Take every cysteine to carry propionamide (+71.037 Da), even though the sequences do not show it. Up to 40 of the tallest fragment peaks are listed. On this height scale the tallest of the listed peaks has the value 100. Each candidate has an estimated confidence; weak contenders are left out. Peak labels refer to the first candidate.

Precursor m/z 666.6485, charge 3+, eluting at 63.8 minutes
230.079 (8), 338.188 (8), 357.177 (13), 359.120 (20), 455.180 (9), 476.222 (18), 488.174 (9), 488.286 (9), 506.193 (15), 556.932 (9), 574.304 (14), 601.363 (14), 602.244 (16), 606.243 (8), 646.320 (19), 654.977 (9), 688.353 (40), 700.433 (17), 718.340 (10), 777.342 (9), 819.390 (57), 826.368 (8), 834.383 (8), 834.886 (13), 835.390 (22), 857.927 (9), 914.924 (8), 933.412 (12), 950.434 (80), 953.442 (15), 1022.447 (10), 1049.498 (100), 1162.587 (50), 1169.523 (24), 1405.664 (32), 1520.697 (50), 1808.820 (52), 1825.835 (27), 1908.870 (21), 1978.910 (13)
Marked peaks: {"230.079": "int. DN", "338.188": "y2", "357.177": "int. NEI", "359.120": "int. DNE", "574.304": "y4", "646.320": "y10++", "688.353": "y5", "819.390": "y6", "834.383": "y13++", "834.886": "y13++ isotope", "835.390": "y13++ 2nd isotope", "933.412": "y7-NH3", "950.434": "y7", "1049.498": "y8", "1162.587": "y9", "1405.664": "y11", "1520.697": "y12", "1808.820": "y15-NH3", "1825.835": "y15", "1908.870": "y16-H2O"}
Plausible peptides:
  ATGTFDNEIVMMNHVYR: 0.99
Chemical formula: C86H132N24O27S2; Theoretical neutral mass: 1996.9135 Da; Precursor error: +5.1 ppm; Share of listed intensity explained: 73%; Observed mass: 1996.924 Da

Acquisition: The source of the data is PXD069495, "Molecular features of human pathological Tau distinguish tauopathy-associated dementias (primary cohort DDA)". This sample is of Homo sapiens origin. Sample conditions: material: cerebral cortex; clinical group: chronic traumatic encephalopathy; extract: sarkosyl-insoluble fraction. The digesting enzyme was trypsin. The measurements were made on timsTOF Pro.